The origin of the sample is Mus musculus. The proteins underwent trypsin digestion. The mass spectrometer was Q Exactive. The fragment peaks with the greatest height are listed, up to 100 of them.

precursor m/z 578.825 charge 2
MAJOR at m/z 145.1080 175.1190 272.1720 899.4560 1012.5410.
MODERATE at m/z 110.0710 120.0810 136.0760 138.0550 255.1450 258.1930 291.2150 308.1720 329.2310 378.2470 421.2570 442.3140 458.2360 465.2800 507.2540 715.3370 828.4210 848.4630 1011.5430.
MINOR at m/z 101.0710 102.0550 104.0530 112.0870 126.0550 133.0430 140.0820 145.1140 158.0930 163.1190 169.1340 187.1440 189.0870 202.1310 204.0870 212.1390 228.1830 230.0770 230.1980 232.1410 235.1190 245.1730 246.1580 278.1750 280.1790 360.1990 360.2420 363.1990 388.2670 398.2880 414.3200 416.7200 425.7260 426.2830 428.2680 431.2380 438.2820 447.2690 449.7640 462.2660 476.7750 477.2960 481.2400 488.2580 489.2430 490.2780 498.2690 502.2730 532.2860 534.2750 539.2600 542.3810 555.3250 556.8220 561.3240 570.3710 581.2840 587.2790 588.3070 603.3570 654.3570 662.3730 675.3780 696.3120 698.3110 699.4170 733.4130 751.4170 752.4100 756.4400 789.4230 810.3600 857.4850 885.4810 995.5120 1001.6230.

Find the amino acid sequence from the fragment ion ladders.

In neutral form, the 2+ precursor at m/z 578.825 has a mass of 1155.635 Da.

In the y series, reading runs from the C-terminus and begins at water plus a proton (19.018):
y1 175.1190: +156.1012 = R
y2 272.1720: +97.0530 = P
y ion 458.2360: +186.0640 = a mass that would fit W, or A + D, or E + G
y ion 587.2790: +129.0430 = E
y ion 715.3370: +128.0580 = Q
y ion 828.4210: +113.0840 = L/I
y ion 899.4560: +71.0350 = A
Between the last y ion and the whole peptide (MH+): 257.19 = L/I with the terminal +144.10

b series, N-terminal end first, starting from the mass of a proton (1.007):
b1 258.1930: +257.1857 = L/I with the terminal +144.10
b2 329.2310: +71.0380 = A
b3 442.3140: +113.0830 = L/I
b4 570.3710: +128.0570 = Q
b5 699.4170: +129.0460 = E
b6 756.4400: +57.0230 = G
b7 885.4810: +129.0410 = E
Last b -> MH+ - H2O (whole peptide): 253.15 = a mass that would fit P + R

Peptide match [iTRAQ4plex]-LALQEGEPR; calc. mass 1155.637 Da. The mass differences alone cannot distinguish L from I.

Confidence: high
Interpreted peaks: 101.0710 = immonium Q; 102.0550 = immonium E; 112.0870 = immonium R-NH3; 145.1080 = tag ion; 158.0930 = y1-NH3; 175.1190 = y1; 230.1980 = a1; 255.1450 = y2-NH3; 258.1930 = b1; 272.1720 = y2; 329.2310 = b2; 414.3200 = a3; 442.3140 = b3; 458.2360 = y4; 542.3810 = a4; 570.3710 = b4; 587.2790 = y5; 698.3110 = y6-NH3; 699.4170 = b5; 715.3370 = y6; 756.4400 = b6; 828.4210 = y7; 857.4850 = a7; 885.4810 = b7; 899.4560 = y8